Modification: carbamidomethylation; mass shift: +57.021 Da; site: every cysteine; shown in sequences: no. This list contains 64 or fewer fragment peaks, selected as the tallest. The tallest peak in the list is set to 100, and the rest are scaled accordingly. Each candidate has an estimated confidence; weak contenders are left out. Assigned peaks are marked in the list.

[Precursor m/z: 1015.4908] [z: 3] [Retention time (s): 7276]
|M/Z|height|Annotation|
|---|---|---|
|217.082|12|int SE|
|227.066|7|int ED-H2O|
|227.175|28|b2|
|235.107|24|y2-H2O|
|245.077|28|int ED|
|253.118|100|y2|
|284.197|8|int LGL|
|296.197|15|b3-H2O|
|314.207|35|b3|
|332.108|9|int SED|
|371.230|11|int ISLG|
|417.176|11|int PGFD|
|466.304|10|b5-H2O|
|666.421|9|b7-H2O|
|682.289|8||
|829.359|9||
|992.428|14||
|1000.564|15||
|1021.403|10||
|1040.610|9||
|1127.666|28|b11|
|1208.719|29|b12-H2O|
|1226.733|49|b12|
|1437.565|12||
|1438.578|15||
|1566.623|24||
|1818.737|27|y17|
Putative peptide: LISLGLSLKDSVPGFDGAHFYGGSEDESF
ID confidence: 60%
Neutral mass: 3043.451 Da

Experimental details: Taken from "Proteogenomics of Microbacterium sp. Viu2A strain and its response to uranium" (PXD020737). The analysed material came from Microbacterium sp. Conditions of this sample: strain: Viu2A. Proteins were cut into peptides with trypsin. Spectra from Q Exactive HF.